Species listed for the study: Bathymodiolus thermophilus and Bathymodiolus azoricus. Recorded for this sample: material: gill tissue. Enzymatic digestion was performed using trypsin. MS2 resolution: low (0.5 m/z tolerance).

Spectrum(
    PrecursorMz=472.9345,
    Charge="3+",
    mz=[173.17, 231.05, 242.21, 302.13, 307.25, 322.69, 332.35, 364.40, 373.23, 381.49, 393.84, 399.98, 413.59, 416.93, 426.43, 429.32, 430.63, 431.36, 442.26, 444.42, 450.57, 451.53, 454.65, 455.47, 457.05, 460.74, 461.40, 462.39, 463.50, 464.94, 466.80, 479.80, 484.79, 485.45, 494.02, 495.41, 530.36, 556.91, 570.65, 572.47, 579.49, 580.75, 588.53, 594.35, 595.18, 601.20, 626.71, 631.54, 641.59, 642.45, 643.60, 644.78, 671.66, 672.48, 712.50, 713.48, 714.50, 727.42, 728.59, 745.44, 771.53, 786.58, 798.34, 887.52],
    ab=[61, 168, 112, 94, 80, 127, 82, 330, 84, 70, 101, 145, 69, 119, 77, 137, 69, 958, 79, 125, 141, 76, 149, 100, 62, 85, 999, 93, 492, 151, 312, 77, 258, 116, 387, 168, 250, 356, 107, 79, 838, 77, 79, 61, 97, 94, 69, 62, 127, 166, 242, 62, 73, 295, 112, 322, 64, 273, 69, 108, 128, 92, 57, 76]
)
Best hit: IKLDMANTVVNAK
Certainty: 99%
Close rivals: none
Modifications: none; Calculated monoisotopic mass: 1415.7806 Da; Precursor error: +0.7 ppm; Explained intensity: 39%; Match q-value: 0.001; Precursor neutral mass: 1415.782 Da
Annotation: 332.35 (y3); 431.36 (y4); 530.36 (y5); 631.54 (y6); 745.44 (y7); 373.23 (y7^2+); 588.53 (y11^2+); 242.21 (b2); 672.48 (b6); 786.58 (b7); 393.84 (b7^2+); 887.52 (b8); 444.42 (b8^2+); 494.02 (b9^2+); 364.40 (y7-H2O^2+); 399.98 (y8-H2O^2+); 579.49 (y11-H2O^2+); 643.60 (y12-H2O^2+)